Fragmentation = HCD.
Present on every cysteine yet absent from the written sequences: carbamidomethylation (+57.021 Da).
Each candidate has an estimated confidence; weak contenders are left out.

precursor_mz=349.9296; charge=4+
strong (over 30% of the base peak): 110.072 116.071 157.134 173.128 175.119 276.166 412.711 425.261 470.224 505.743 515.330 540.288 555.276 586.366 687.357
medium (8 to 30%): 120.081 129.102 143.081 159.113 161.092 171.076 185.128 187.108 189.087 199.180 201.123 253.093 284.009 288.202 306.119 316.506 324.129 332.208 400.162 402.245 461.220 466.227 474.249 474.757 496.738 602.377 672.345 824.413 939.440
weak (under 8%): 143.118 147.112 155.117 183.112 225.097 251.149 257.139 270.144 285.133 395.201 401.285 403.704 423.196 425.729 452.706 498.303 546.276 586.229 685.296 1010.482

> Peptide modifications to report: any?
No.

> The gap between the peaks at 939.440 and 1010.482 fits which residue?
The gap equals 71.042 and corresponds to alanine (A), which has a residue mass of 71.037.

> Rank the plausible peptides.
VSTVADHFDHIR
Posterior probability: 99%

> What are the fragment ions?
immonium H at 110.072 | immonium F at 120.081 | a2 at 159.113 | int(ST-CO) at 161.092 | int(ST-H2O) at 171.076 | int(TV-CO) at 173.128 | y1 at 175.119 | int(TV-H2O) at 183.112 | b2 at 187.108 | int(ST) at 189.087 | int(TV) at 201.123 | int(DH-CO) at 225.097 | int(HI) at 251.149 | int(DH) at 253.093 | int(HF-CO) at 257.139 | b3-H2O at 270.144 | int(HF) at 285.133 | y2 at 288.202 | int(ADH) at 324.129 | int(DHF) at 400.162 | y6-H2O²⁺ at 403.704 | y6²⁺ at 412.711 | int(VADH) at 423.196 | y3 at 425.261 | y7-H2O²⁺ at 461.220 | y7²⁺ at 470.224 | y8-H2O²⁺ at 496.738 | y8²⁺ at 505.743 | y4 at 540.288 | y9-H2O²⁺ at 546.276 | y9²⁺ at 555.276 | y5 at 687.357 | y6 at 824.413 | y7 at 939.440 | y8 at 1010.482